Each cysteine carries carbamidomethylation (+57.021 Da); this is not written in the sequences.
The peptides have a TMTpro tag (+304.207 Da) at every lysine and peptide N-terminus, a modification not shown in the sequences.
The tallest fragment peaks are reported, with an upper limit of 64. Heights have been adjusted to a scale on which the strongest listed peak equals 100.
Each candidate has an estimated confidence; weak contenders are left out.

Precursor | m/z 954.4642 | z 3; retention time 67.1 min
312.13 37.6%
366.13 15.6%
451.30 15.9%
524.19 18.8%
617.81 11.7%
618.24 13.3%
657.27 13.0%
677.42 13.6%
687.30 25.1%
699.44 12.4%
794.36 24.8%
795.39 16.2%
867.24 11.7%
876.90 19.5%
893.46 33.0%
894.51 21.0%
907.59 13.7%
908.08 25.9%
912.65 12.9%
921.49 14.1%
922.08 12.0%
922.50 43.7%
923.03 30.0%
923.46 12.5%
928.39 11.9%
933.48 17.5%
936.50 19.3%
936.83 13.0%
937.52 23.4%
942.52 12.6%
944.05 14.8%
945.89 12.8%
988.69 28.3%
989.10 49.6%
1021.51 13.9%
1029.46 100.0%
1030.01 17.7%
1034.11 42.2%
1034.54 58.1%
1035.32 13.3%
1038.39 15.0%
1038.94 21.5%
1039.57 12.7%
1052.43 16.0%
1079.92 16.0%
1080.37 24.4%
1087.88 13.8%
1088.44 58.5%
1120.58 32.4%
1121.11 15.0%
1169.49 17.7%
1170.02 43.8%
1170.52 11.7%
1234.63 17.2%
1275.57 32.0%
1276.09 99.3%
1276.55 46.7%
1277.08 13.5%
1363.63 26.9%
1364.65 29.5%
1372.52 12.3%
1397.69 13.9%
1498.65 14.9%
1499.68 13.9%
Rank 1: YYYVQNVYTPVDEHVYPDHR
Confidence: 99%
Calculated mass: 2860.3781 Da; Precursor error: -2.6 ppm; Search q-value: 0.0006; Organism: Homo sapiens; Neutral mass: 2860.371 Da; Residues whose order the peaks leave open: Y1-Y3, N6-V7, P10-D12, P17-D18, H19-R20
Interpreted peaks:
312.13	y2
524.19	y4
657.27	y16(3+)
687.30	y5
794.36	b3
795.39	b3 M+1
893.46	b4
894.51	b4 M+1
923.46	y7
1021.51	b5
1029.46	b14-18(2+)
1034.54	y17(2+)
1038.94	b14(2+)
1052.43	y8
1088.44	b15(2+)
1170.02	b16(2+)
1234.63	b7
1276.09	b18(2+)
1363.63	y11
1397.69	b8
1498.65	b9
1499.68	b9 M+1

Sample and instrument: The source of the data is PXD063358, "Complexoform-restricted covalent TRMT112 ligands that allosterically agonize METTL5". The specimen is from Homo sapiens. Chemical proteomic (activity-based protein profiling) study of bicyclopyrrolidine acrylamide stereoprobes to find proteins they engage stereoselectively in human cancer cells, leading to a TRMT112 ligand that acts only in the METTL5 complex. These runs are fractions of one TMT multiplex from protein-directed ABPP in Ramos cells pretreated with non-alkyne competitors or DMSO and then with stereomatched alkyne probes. Ramos cells treated with competitors (50 µM, 3 h) then alkyne probes (10 µM, 1 h); lysate click-conjugated to biotin-azide, streptavidin-enriched, on-bead trypsin digest, TMT labelled, fractionated; C18 nanoLC, Orbitrap MS3-based TMT quantification. Conditions of this sample: strain: Ramos; material: cells; extract: streptavidin enrichment of probe-labelled proteins (protein-directed ABPP); method: TMT multiplex, MS3, Orbitrap; multiplexed conditions: DMSO or competitors FWG-1A, FWG-1B, FWG-2A, FWG-2B (50 µM, 3 h) followed by alkyne probes FWG-3A, FWG-3B, FWG-4A, FWG-4B (10 µM, 1 h); fraction: 07. Proteolysis: trypsin. Fragmentation used: CID. MS2 resolution: low (0.5 m/z tolerance).